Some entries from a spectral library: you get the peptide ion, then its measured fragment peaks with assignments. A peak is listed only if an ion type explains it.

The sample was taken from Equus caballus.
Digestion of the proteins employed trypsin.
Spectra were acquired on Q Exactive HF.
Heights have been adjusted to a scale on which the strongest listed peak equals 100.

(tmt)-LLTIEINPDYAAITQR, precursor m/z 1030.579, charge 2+
136.076(6)(immonium Y)  175.119(24)(y1)  230.170(100)(whole tag)
315.259(15)(a1)  343.254(34)(b1)  387.199(4)(y3-NH3)
456.338(23)(b2)  539.376(4)(b3-H2O)  557.386(24)(b3)
670.469(9)(b4)  799.512(25)(b5)  822.447(31)(y7)
912.596(12)(b6)  1021.577(4)(prec-H2O++)  1026.640(9)(b7)
1034.527(15)(y9)  1148.569(12)(y10)  1238.719(4)(b9)
1261.653(14)(y11)  1390.696(13)(y12)  1503.781(9)(y13)
1604.829(15)(y14)  1717.911(13)(y15)
Certainty: 0.99

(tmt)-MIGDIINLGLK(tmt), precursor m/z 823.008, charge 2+
230.170(100)(whole tag)  286.140(4)(int IGD)  333.216(17)(a1)
361.210(39)(b1)  376.276(44)(y1)  446.300(6)(a2)
474.295(16)(b2)  489.360(11)(y2)  531.318(4)(b3)
546.381(28)(y3)  646.343(56)(b4)  659.465(11)(y4)
756.483(2)(y5-NH3)  759.427(19)(b5)  773.509(19)(y5)
814.004(3)(prec-H2O++)  814.500(6)(prec-NH3++)  872.511(13)(b6)
886.592(10)(y6)  958.560(3)(a7)  986.554(17)(b7)
999.677(10)(y7)  1099.639(6)(b8)  1114.705(3)(y8)
1156.661(8)(b9)  1171.727(10)(y9)  1269.744(4)(b10)
1284.810(5)(y10)
Certainty: 0.99

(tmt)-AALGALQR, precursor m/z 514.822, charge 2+
112.087(15)(immonium R-NH3)  157.108(4)(y1-H2O)  158.092(25)(y1-NH3)
175.119(99)(y1)  230.170(100)(whole tag)  242.150(15)(int ALG)
273.212(21)(a1)  286.151(21)(y2-NH3)  301.207(29)(b1)
303.177(7)(y2)  313.187(6)(int ALQ)  344.247(6)(a2)
372.244(29)(b2)  399.235(7)(y3-NH3)  457.333(5)(a3)
485.328(15)(b3)  487.301(3)(y4)  505.820(3)(prec-H2O++)
527.293(4)(y5-NH3)  542.350(52)(b4)  544.320(13)(y5)
585.392(17)(a5)  613.387(85)(b5)  657.403(11)(y6)
698.475(6)(a6)  726.470(28)(b6)  728.441(21)(y7)
854.529(5)(b7)
Certainty: 0.99

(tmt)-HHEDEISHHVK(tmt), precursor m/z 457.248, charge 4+
110.072(100)(immonium H)  197.103(3)(int SH-CO)  209.140(5)(int HV-CO)
225.098(2)(int SH)  230.170(32)(whole tag)  237.135(2)(int HV)
245.077(1)(int ED)  252.647(5)(b2++)  306.705(8)(y3++)
317.168(3)(b3++)  339.234(6)(a1)  367.229(19)(b1)
374.683(4)(b4++)  375.235(2)(y4++)  376.275(24)(y1)
418.752(2)(y5++)  430.199(2)(b5-H2O++)  439.203(8)(b5++)
475.344(22)(y2)  504.288(3)(b2)  530.257(2)(b7-H2O++)
539.262(1)(b7++)  597.328(2)(y8++)  612.403(9)(y3)
748.356(3)(b4)  749.461(1)(y4)  877.401(3)(b5)
1059.506(3)(b7-H2O)  1077.517(2)(b7)
Certainty: 0.99